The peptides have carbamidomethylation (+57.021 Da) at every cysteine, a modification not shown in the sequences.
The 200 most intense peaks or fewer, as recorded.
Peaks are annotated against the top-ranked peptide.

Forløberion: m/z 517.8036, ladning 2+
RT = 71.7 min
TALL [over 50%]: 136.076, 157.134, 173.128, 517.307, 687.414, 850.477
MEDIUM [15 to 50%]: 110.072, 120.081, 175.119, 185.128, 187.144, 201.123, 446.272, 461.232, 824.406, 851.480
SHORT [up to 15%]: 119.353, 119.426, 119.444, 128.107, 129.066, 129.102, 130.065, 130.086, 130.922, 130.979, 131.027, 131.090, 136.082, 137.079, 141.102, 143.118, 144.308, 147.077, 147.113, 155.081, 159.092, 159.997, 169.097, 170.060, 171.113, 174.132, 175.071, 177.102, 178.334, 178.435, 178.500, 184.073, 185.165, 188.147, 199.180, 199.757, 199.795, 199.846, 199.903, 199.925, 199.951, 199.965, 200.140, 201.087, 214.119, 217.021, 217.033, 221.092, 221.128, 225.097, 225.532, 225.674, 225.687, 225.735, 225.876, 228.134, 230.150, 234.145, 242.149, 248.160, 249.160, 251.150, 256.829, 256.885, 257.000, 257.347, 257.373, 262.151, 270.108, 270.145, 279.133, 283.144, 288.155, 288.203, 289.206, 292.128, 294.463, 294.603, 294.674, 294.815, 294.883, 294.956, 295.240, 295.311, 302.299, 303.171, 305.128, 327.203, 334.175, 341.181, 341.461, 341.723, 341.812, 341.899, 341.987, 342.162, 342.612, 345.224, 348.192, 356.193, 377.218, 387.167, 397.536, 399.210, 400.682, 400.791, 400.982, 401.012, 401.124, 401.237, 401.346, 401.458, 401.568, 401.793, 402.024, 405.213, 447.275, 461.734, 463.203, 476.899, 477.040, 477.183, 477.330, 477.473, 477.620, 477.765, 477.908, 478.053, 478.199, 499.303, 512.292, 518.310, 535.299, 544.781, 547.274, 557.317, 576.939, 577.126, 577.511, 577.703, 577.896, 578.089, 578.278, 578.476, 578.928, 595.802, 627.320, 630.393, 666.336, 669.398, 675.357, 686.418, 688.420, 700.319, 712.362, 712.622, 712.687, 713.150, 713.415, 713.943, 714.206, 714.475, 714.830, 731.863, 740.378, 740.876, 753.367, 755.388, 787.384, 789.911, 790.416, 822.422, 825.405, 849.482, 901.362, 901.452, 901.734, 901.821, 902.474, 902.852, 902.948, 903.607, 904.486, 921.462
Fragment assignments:
* 175.119 = y1 +R
* 288.203 = y2 +L
* 345.224 = y3 +G
* 446.272 = y4 +T
* 630.393 = y6 +LA
* 687.414 = y7 +G
* 850.477 = y8 +Y
* 185.128 = b2 +AL
* 348.192 = b3 +Y
* 405.213 = b4 +G
* 499.303 = y5-H2O
* 669.398 = y7-H2O
* 157.134 = a2
* 377.218 = a4
* 242.149 = int GLA
* 334.175 = int LYG
* 136.076 = immonium Y
* 137.079 = immonium Y iso1
* 447.275 = y4 iso1
* 688.420 = y7 iso1
* 851.480 = y8 iso1
Candidate: ALYGLATGLR
Certainty: 99%
Mods: none
Precursor error: +0.6 ppm
Bond coverage: 7 of 9
Order not shown by the fragments: A1-L2, L5-A6

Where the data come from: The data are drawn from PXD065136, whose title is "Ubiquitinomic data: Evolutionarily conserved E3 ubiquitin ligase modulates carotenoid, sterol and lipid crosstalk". Species: Phaffia rhodozyma. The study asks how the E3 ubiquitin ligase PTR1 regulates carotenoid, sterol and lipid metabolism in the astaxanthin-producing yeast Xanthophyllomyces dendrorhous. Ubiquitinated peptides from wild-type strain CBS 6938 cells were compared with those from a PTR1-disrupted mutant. Sample details: strain: CBS 6938; material: cells; time: 12 h culture; extract: K-ε-GG ubiquitin remnant peptide enrichment. The enzyme used for digestion was trypsin. Instrument used: Q Exactive HF-X. Fragmentation used: HCD.